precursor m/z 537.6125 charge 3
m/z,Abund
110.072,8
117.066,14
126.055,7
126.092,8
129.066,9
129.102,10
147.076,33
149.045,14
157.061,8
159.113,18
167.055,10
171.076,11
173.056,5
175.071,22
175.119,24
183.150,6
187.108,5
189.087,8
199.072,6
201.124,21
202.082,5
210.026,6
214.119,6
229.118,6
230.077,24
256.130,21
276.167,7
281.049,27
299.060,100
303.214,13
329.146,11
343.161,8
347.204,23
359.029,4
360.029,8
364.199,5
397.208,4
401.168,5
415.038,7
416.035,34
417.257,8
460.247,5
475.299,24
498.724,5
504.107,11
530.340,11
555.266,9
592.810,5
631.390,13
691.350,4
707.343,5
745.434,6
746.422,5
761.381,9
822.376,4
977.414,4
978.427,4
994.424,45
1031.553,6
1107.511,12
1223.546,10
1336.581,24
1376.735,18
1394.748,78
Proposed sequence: ESPLH(ox)GTQNTINKR
Probability: 80%
Could also be: ESP(ox)LHGTQNTINKR [10%]
Localization is not certain.
Source protein: Avidin (AVD, P02701)
Organism: Gallus gallus
Ions assigned, taking the likeliest candidate: y1 at 175.119; y2 at 303.214; y3 at 417.257; y4 at 530.340; y5 at 631.390; y6 at 745.434; y9 at 1031.553; y10^2+ at 592.810; y12 at 1394.748; y12-H2O at 1376.735; b2-H2O at 199.072; a2 at 189.087; internal PLH(ox) at 364.199; H immonium at 110.072

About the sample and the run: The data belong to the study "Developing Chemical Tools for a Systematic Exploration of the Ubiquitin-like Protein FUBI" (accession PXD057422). Material from Homo sapiens was analysed. Experimental condition: strain: HEK293T; material: cell lysate pulldown; extract: neutravidin affinity pulldown. Protein digestion was performed with trypsin. Which instrument? Orbitrap Exploris 480. Where isotope peaks gave a fragment's charge, it was converted to its singly charged m/z.